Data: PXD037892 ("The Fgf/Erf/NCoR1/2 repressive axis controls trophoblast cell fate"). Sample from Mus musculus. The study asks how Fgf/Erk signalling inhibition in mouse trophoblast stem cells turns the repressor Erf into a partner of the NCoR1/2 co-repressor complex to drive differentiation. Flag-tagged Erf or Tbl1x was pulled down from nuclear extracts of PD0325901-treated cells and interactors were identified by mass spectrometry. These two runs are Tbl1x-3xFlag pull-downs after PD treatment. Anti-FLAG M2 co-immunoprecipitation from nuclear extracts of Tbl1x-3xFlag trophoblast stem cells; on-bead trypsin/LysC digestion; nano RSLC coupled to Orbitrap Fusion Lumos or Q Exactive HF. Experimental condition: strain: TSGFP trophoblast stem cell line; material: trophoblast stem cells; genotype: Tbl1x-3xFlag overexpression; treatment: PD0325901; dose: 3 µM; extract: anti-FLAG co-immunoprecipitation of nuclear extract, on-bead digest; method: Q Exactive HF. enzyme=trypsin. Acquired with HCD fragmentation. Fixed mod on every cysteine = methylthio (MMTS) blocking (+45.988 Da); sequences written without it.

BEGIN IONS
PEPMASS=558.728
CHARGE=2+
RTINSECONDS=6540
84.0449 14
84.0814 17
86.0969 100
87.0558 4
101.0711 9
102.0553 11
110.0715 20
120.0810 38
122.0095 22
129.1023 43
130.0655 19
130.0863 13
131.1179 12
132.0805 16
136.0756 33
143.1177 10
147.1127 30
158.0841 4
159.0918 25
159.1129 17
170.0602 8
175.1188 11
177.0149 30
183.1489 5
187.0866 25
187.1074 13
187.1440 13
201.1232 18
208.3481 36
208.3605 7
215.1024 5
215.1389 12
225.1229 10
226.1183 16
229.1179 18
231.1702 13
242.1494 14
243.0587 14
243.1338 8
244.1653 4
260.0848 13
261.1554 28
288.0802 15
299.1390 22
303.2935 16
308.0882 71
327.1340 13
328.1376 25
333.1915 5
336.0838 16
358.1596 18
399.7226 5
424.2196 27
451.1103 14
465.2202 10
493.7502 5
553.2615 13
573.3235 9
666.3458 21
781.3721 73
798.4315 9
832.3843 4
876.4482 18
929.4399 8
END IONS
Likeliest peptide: CWDLEYNK (0.99)
Modifications: only the fixed ones
Chemical formula: C49H69N11O15S2
Intensity explained: 55%
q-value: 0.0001
Protein: Pleiotropic regulator 1 (Plrg1, Q922V4)
Species: Mus musculus
Neutral mass: 1115.441 Da
Peaks accounted for: y1 +K at 147.11, y2 +N at 261.16, y3 +Y at 424.22, y4 +E at 553.26, y5 +L at 666.35, y6 +D at 781.37, b2 +CW at 336.08, b3 +D at 451.11, y1-H2O at 129.10, y1-NH3 at 130.09, a1 at 122.01, a2 at 308.09, DL-CO internal at 201.12, LE-CO internal at 215.14, LE-H2O internal at 225.12, DL internal at 229.12, LE internal at 243.13, DLE internal at 358.16, imm. E-H2O at 84.04, imm. K-NH3 at 84.08, imm. L/I at 86.10, imm. N at 87.06, imm. E at 102.06, imm. Y at 136.08, imm. W at 159.09